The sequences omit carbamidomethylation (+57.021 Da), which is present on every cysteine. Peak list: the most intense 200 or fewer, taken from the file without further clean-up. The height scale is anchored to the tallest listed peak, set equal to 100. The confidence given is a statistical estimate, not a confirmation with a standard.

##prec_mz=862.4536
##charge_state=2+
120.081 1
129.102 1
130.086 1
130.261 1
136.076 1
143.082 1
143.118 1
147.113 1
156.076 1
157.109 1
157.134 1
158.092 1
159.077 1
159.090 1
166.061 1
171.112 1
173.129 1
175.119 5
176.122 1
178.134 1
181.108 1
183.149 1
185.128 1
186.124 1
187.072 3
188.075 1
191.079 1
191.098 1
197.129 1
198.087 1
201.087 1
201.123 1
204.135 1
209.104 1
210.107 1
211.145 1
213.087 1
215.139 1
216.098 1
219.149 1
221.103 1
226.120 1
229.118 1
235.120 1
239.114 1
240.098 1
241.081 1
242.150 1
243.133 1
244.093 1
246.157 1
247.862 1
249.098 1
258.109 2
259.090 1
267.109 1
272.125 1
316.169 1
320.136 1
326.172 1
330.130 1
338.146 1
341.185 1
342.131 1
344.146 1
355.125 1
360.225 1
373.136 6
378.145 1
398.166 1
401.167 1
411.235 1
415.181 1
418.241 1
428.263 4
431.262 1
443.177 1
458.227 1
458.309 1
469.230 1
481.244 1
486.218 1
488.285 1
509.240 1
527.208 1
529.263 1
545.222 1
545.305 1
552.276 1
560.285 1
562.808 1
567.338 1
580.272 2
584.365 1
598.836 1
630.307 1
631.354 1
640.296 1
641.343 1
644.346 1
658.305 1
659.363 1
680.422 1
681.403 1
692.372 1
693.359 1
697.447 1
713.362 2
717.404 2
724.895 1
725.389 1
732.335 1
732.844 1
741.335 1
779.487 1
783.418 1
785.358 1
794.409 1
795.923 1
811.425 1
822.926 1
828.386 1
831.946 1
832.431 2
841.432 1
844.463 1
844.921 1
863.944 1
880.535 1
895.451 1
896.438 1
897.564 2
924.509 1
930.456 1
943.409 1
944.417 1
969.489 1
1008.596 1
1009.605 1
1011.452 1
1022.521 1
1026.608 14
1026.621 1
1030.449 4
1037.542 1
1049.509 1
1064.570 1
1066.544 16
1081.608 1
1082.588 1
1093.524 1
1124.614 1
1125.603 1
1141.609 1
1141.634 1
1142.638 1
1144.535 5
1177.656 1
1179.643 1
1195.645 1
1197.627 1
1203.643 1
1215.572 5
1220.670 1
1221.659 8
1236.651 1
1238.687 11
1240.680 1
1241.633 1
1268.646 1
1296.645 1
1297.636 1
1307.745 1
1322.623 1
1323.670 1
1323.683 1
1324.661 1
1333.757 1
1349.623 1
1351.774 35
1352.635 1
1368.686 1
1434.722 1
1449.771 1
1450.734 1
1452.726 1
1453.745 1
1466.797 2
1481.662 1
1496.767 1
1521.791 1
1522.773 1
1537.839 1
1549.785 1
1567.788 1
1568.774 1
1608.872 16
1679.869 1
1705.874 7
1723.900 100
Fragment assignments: 175.12 y1; 428.26 y4; 584.37 y5; 697.45 y6; 897.56 y8; 1026.61 y9; 1141.63 y10; 1238.69 y11; 1351.77 y12; 1466.80 y13; 1537.84 y14; 1608.87 y15; 187.07 b2; 258.11 b3; 373.14 b4; 486.22 b5; 1296.65 b12; 1549.79 b15; 157.11 y1-H2O; 158.09 y1-NH3; 411.24 y4-NH3; 567.34 y5-NH3; 680.42 y6-NH3; 779.49 y7-NH3; 880.54 y8-NH3; 1008.60 y9-H2O; 1124.61 y10-NH3; 562.81 y10-NH3++; 1220.67 y11-H2O; 1221.66 y11-NH3; 1333.76 y12-H2O; 1449.77 y13-NH3; 724.90 y13-H2O++; 725.39 y13-NH3++; 240.10 b3-H2O; 355.13 b4-H2O; 159.08 a2; 458.23 a5; 1268.65 a12; 1521.79 a15; 1723.90 precursor; 143.08 int(AA); 173.13 int(TV-CO); 183.15 int(LP-CO); 201.12 int(TV); 211.15 int(LP); 213.09 int(PD); 229.12 int(DL); 326.17 int(DLP); 342.13 int(PDE); 443.18 int(PDET); 176.12 y1 iso1; 188.08 b2 iso1; 1009.61 y9-H2O iso1; 1142.64 y10 iso1
Hits:
- DAADLPDETVLRPGVR, very strong
Calculated mass: 1722.8901 Da
Error: +1.5 ppm
Explained intensity: 72%
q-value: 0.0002
Neutral mass: 1722.893 Da
Stretches of unproven order: T9-V10, P13-V15

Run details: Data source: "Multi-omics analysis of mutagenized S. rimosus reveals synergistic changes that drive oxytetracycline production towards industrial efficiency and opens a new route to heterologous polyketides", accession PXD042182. Sample source (organism): Streptomyces rimosus subsp. rimosus. Sample details: material: cells. The proteins were cleaved with trypsin. Acquisition was done on Q Exactive HF. Processing: isotope clusters collapsed and converted to charge 1; other peaks left as measured.